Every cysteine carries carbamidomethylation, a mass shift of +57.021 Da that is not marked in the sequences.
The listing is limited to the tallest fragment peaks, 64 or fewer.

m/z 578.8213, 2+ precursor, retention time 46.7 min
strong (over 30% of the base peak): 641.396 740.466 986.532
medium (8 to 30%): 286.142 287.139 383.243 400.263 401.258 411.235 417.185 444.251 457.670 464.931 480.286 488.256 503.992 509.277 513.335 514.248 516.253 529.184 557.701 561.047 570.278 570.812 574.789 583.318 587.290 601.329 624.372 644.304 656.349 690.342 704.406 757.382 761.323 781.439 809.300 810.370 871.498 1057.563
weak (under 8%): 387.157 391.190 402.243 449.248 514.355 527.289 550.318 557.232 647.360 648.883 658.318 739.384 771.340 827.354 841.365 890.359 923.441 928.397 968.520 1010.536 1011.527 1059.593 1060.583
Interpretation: VADMVQLPGVK [99%]
Modified residues: none | Elemental formula: C51H89N13O15S | Precursor mass error: -3.6 ppm | Share of listed intensity explained: 48% | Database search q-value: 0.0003 | Precursor neutral mass: 1155.628 Da
Matched peaks:
y9+: 986.532
y6+: 641.396
y7+: 740.466
b7+: 757.382
b5+: 516.253
b4+: 417.185
b3+: 286.142
y6-NH3+: 624.372
y8+: 871.498
y5+: 513.335
y4+: 400.263
y10+: 1057.563
a5+: 488.256
b6+: 644.304
b7-H2O+: 739.384
b10+: 1010.536
y9-H2O+: 968.520

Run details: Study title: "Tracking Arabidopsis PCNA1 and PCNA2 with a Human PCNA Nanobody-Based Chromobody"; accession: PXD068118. The biological material was derived from Arabidopsis thaliana. The sample: material: flower buds; genotype: pPCNA1-PCNA1-TagRFP expressing; treatment: pull-down with RFP-Trap; extract: formaldehyde cross-linked RFP-Trap immunoprecipitate. Digestion: trypsin. The spectra were recorded on timsTOF Pro 2.